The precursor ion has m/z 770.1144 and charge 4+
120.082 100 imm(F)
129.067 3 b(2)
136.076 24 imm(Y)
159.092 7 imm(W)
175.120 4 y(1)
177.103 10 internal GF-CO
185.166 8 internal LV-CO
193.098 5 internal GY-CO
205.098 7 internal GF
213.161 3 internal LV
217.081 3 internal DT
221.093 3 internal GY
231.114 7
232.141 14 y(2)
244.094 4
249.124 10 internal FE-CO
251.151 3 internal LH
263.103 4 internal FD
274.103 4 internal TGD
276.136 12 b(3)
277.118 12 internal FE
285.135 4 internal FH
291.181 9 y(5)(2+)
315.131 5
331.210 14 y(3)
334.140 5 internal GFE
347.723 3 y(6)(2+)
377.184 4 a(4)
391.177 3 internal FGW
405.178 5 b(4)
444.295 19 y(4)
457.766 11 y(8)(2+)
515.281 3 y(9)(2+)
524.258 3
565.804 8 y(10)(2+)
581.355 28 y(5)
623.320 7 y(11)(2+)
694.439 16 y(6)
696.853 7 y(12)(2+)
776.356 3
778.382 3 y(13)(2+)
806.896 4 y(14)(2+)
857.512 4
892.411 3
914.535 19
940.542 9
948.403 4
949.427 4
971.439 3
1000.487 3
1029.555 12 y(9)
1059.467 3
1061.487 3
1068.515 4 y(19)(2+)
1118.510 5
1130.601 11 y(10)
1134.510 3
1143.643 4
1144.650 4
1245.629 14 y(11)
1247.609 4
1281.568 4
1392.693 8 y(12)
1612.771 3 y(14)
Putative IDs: {"AGFEFGWFHTGDIGYFDTDGYLHLVGR": 0.99}
Mods: none | Chemical formula: C146H193N35O40 | Error: +4.6 ppm | Cleavages seen: 17 of 26 | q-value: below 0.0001 | Observed mass: 3076.428 Da

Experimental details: Source species: Arabidopsis thaliana. Sample details: strain: Col-0; genotype: wild type; material: seedlings (cotyledons); treatment: lincomycin; time: 6 days after sowing; extract: soluble protein fraction. Proteins were proteolysed with trypsin. MS instrument: Q Exactive.